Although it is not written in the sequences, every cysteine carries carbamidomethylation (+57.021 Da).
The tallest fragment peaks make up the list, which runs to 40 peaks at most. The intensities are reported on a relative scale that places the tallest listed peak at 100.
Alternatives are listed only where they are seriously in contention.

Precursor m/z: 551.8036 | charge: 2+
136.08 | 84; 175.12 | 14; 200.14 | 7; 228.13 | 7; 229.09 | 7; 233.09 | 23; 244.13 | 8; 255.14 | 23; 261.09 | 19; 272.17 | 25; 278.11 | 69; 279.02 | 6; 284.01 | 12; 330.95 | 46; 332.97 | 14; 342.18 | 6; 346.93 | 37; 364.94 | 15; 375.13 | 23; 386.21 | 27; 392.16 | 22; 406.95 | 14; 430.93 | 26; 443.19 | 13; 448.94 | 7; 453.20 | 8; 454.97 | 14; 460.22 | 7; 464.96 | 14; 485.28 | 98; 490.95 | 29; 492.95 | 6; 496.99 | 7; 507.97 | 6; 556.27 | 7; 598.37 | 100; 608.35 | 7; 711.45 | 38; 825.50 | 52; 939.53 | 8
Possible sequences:
#1 YNNLIVNPR	99%
Mods: none
Interpreted peaks: {"136.08": "imm Y", "175.12": "y1", "200.14": "int(NL-28)", "228.13": "int(NL)", "229.09": "int(NN)", "255.14": "y2-17", "261.09": "b2-17", "272.17": "y2", "278.11": "b2", "342.18": "int(NNL)", "375.13": "b3-17", "386.21": "y3", "392.16": "b3", "485.28": "y4", "598.37": "y5", "711.45": "y6", "825.50": "y7", "939.53": "y8"}

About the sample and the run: This one is from Homo sapiens. Acquired with HCD fragmentation.